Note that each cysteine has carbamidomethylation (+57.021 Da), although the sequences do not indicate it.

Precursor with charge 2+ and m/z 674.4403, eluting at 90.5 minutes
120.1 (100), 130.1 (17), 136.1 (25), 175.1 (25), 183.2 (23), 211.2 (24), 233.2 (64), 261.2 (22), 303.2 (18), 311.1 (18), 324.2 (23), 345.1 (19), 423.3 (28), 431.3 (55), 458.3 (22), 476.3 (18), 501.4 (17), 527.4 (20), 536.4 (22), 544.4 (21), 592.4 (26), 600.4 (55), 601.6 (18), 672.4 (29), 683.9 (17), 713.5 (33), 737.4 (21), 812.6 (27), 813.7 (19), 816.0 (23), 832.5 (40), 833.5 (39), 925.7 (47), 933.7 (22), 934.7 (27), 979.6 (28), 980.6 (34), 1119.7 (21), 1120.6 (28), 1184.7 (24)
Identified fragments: 175.1 y1; 345.1 y3; 423.3 b4; 536.4 b5; 600.4 y6; 713.5 y7; 812.6 y8; 925.7 y9
Proposed peptide: VLPLLVLPSAAVR
Posterior probability: 99%
Modified residues: none | Elemental formula: C64H114N16O15 | Calculated mass: 1346.8650 Da | Error: +0.8 ppm | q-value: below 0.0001 | From protein: PIK3R4 kinase-related protein (Incomplete catalytic triad) (TGME49_310190, S8GCT6) | Protein's organism: Toxoplasma gondii | Residues whose order the peaks leave open: V1-L4, P8-A10, A11-V12

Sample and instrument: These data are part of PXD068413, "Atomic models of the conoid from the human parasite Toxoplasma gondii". The sample is from Toxoplasma gondii. Cleaved with trypsin. The experiment used Orbitrap Eclipse as its mass spectrometer. The fragment scans are low resolution (about ±0.5 m/z).